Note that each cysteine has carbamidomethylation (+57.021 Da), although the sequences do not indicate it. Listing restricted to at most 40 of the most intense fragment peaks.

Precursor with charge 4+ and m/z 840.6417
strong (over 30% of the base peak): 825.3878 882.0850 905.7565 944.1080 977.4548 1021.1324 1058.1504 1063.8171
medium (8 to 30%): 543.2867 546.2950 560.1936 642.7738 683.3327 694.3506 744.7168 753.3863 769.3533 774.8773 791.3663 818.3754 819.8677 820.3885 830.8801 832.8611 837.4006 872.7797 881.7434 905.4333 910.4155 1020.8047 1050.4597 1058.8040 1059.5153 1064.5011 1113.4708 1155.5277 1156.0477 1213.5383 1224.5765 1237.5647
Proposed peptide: AVEETDAGLYTCNLHHHYCHLYESLAVR via the M+1 peak
Est. probability: 55%
Lower-ranked matches: none in contention
Measured neutral mass: 3358.538 Da (M+1 peak)
Marked peaks: 1155.5277 y18²⁺, 881.7434 y21³⁺, 905.4333 y22³⁺, 977.4548 y24³⁺, 882.0850 y21³⁺ isotope

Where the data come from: In terms of species, the sample is from Homo sapiens. Proteins were digested with trypsin. The peptide ions were fragmented by HCD.